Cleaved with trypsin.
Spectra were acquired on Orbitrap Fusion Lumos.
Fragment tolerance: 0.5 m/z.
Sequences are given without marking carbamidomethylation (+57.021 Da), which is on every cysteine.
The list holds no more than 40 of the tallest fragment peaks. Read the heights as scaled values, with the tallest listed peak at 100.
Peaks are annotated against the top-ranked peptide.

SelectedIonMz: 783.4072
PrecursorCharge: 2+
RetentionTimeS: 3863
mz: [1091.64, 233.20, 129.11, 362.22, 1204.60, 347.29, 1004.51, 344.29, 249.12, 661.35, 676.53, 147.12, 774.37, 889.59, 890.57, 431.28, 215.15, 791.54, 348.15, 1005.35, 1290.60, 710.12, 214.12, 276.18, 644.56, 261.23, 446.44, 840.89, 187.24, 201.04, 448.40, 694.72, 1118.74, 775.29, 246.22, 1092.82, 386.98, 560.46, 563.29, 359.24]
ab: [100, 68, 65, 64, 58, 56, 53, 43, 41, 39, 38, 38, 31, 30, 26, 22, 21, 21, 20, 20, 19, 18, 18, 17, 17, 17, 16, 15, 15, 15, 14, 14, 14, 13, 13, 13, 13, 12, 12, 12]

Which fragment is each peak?
147.12 y1 +K | 246.22 y2 +V | 347.29 y3 +T | 446.44 y4 +V | 560.46 y5 +N | 661.35 y6 +T | 889.59 y8 +DL | 1004.51 y9 +D | 1091.64 y10 +S | 1204.60 y11 +L | 676.53 y12 2+ +M[+15.9949] | 215.15 b2 +LT | 362.22 b3 +M[+15.9949] | 129.11 y1-H2O | 187.24 a2 | 1005.35 y9 isotope | 1092.82 y10 isotope

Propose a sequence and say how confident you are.
1. LTM[+15.9949]LSDDLTNVTVK (firm, 99%)

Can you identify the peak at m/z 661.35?
m/z 661.35 is labelled y6, which refers to the last 6 residues (TNVTVK), charge 1+.

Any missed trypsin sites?
No site was missed.

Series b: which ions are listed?
b2 and b3.

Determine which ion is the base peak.
The peak at m/z 1091.64 comes from y10, that is, the last 10 residues (SDDLTNVTVK), charge 1+.